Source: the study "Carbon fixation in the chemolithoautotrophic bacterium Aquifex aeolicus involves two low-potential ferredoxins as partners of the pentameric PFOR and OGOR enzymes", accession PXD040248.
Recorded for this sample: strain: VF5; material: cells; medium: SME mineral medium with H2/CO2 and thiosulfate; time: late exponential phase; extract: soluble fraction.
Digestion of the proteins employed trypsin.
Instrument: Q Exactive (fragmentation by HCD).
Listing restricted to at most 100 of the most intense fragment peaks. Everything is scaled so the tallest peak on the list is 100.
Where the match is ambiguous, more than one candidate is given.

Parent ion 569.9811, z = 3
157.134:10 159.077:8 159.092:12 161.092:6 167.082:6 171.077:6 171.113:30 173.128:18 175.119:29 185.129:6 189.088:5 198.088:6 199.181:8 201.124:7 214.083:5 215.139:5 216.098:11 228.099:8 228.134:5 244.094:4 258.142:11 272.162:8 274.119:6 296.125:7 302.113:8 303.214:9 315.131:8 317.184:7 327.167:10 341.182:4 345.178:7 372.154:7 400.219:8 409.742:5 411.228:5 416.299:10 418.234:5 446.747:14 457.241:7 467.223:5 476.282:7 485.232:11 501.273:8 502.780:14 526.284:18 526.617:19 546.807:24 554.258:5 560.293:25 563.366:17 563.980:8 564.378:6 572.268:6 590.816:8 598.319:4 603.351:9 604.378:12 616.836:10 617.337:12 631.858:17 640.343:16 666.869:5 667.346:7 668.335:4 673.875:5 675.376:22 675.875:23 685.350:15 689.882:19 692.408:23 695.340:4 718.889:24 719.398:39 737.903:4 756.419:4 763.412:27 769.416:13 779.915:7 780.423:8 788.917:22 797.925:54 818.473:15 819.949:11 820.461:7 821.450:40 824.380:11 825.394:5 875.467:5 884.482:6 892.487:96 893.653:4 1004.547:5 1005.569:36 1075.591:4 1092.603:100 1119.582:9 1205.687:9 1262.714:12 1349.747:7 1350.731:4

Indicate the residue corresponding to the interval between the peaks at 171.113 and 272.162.
Difference 101.049, in line with threonine (T) (residue mass 101.048).

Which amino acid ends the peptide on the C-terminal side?
Residue: arginine (R).

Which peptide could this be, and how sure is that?
IGTSSGISIAEEFLKR, probability 99%

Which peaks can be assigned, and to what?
{"y1 +R": 175.119, "y2 +K": 303.214, "y3 +L": 416.299, "y4 +F": 563.366, "y5 +E": 692.408, "y6 +E": 821.450, "y6(2+)": 411.228, "y7 +A": 892.487, "y7(2+)": 446.747, "y8 +I": 1005.569, "y9 +S": 1092.603, "y9(2+)": 546.807, "y10 +I": 1205.687, "y10(2+)": 603.351, "y11 +G": 1262.714, "y11(2+)": 631.858, "y12 +S": 1349.747, "y12(2+)": 675.376, "y13(2+) +S": 718.889, "y14(2+) +T": 769.416, "y15(2+) +G": 797.925, "b2 +IG": 171.113, "b3 +T": 272.162, "y7-17": 875.467, "y12-17(2+)": 666.869, "y15-18(2+)": 788.917, "b4-18": 341.182, "b6-18": 485.232, "b7-18": 598.319, "b8-18": 685.350, "prec-18(3+)": 563.980, "internal IA-28": 157.134, "internal GT": 159.077, "internal TS-28": 161.092, "internal TS-18": 171.077, "internal IS-28": 173.128, "internal IA": 185.129, "internal TS": 189.088, "internal IS": 201.124, "internal SSGI": 345.178, "y12(2+) iso1": 675.875}

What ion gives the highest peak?
Ion y9 is the peak at m/z 1092.603: the last 9 residues (SIAEEFLKR), charge 1+.

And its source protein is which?
Deoxyribose-phosphate aldolase (deoC, O66540), residues 201 to 216.